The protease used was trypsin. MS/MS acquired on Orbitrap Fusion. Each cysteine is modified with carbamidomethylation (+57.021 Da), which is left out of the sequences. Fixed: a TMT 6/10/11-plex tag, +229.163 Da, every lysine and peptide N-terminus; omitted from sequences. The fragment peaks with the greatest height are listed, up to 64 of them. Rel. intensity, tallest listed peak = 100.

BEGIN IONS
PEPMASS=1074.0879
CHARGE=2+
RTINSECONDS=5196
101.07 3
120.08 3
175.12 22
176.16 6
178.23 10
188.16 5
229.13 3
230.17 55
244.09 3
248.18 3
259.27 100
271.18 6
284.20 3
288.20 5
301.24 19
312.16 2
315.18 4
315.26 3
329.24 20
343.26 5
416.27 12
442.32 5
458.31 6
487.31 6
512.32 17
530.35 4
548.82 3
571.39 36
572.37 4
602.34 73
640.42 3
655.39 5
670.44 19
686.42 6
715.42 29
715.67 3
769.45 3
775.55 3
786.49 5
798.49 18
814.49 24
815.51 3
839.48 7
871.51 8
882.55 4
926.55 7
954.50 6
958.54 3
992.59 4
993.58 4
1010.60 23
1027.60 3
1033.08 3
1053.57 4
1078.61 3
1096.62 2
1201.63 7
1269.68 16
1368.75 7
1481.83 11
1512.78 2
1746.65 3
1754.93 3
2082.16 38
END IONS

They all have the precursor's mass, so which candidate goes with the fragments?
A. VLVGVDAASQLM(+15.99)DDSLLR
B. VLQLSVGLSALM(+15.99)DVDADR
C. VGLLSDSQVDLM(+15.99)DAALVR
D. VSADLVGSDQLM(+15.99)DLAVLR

Candidate D. Matched b and y ions by option: 4 for A, 3 for B, 4 for C and 14 for D.

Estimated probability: 99%
Ion assignments:
602.34 b4
230.17 whole tag
571.39 y5
715.42 b5
814.49 b6
1010.60 y9-64
175.12 y1
329.24 b1
301.24 a1
1269.68 y12-64
416.27 b2
1481.83 y14-64
871.51 b7
1368.75 y13-64
1201.63 b10
487.31 b3
271.18 y2-17
686.42 y6
458.31 y4
786.49 a6
288.20 y2
882.55 y8-64
1754.93 y17-64
958.54 b8
769.45 y7-64
284.20 LAV internal
101.07 immonium Q
1512.78 b13-64